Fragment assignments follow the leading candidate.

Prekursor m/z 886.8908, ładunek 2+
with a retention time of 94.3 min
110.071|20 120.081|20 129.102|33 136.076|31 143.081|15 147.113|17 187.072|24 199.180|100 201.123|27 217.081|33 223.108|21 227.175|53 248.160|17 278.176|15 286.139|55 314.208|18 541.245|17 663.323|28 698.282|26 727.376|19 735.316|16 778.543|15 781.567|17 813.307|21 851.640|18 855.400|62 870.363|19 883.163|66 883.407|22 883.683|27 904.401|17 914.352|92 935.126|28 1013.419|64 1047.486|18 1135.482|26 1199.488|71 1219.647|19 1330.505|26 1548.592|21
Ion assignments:
ion	m/z
y1 +K	147.11
y2 +T	248.16
y6	698.28
y7 +D	813.31
y8 +T	914.35
y9 +V	1013.42
y11 +GE	1199.49
b2 +IL	227.18
b3 +S	314.21
y1-H2O	129.10
a2	199.18
GEV internal	286.14
Possible sequences: {"ILSEMGEVTDGMM(ox)DTK": "about even", "ILSEMGEVTDGM(ox)MDTK": "about even"}
The site of the modification is ambiguous.
Source protein: PAT complex subunit CCDC47 (CCDC47, Q96A33)
Protein's organism: Homo sapiens
Measured neutral mass: 1771.767 Da

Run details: The material is from Homo sapiens. Sample conditions: method: Q Exactive, LC-MS/MS. MS2 fragmentation method: HCD.